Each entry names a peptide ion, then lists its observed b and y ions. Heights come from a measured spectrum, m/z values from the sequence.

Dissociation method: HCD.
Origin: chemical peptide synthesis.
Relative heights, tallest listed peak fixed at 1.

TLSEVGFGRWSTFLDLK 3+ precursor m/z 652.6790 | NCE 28
[147.113,0.025] (y1)
[215.139,0.173] (b2)
[260.197,0.100] (y2)
[302.171,0.018] (b3)
[375.224,0.014] (y3)
[431.214,0.021] (b4)
[488.308,0.009] (y4)
[530.282,0.009] (b5)
[611.833,0.026] (y10 2+)
[635.376,0.009] (y5)
[685.367,0.030] (y11 2+)
[713.878,0.211] (y12 2+)
[736.424,0.015] (y6)
[763.412,0.168] (y13 2+)
[823.456,0.007] (y7)
[827.933,0.100] (y14 2+)
[871.449,1.000] (y15 2+)
[927.991,0.025] (y16 2+)

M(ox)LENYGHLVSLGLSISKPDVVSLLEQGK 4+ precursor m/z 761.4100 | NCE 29
[147.113,0.065] (y1)
[204.134,0.120] (y2)
[231.121,0.015] (y4 2+)
[261.127,0.368] (b2)
[332.193,0.151] (y3)
[344.205,0.016] (y6 2+)
[387.721,0.036] (y7 2+)
[390.169,0.171] (b3)
[431.182,0.316] (b7 2+)
[437.256,0.027] (y8 2+)
[461.235,0.173] (y4)
[487.724,0.443] (b8 2+)
[504.212,0.027] (b4)
[537.258,0.187] (b9 2+)
[574.320,0.312] (y5)
[580.774,0.263] (b10 2+)
[592.830,0.124] (y11 2+)
[620.329,0.022] (b17 3+)
[637.316,0.068] (b11 2+)
[656.877,0.106] (y12 2+)
[665.827,0.235] (b12 2+)
[687.404,0.114] (y6)
[700.393,0.176] (y13 2+)
[722.369,0.066] (b13 2+)
[724.045,0.037] (b20 3+)
[756.935,0.245] (y14 2+)
[765.885,0.061] (b14 2+)
[774.436,0.448] (y7)
[792.788,0.064] (y23 3+)
[800.451,0.548] (y15 2+)
[847.143,0.047] (y24 3+)
[856.993,0.179] (y16 2+)
[861.356,0.064] (b7)
[873.504,0.124] (y8)
[885.504,1.000] (y17 2+)
[904.482,0.043] (b25 3+)
[928.171,0.427] (y26 3+)
[942.046,0.124] (y18 2+)
[965.866,0.066] (y27 3+)
[972.572,0.042] (y9)
[974.440,0.067] (b8)
[985.562,0.446] (y19 2+)
[1035.096,0.204] (y20 2+)
[1073.508,0.087] (b9)
[1085.564,0.099] (b20 2+)
[1091.638,0.080] (y21 2+)
[1184.652,0.524] (y11)
[1330.646,0.068] (b12)
[1399.779,0.060] (y13)

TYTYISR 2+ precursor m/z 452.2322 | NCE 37
[175.119,0.307] (y1)
[262.151,0.188] (y2)
[265.118,0.468] (b2)
[269.653,0.008] (y4 2+)
[366.166,0.018] (b3)
[375.235,0.294] (y3)
[538.298,0.414] (y4)
[639.346,1.000] (y5)
[802.409,0.062] (y6)

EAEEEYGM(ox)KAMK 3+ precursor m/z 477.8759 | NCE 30
[147.113,0.583] (y1)
[201.087,0.207] (b2)
[278.153,0.248] (y2)
[341.175,0.682] (y6 2+)
[349.190,0.271] (y3)
[422.706,1.000] (y7 2+)
[487.228,0.459] (y8 2+)
[551.749,0.565] (y9 2+)
[616.270,0.372] (y10 2+)
[624.321,0.052] (y5)
[651.789,0.133] (y11 2+)
[681.342,0.552] (y6)
[844.406,0.392] (y7)
[973.448,0.110] (y8)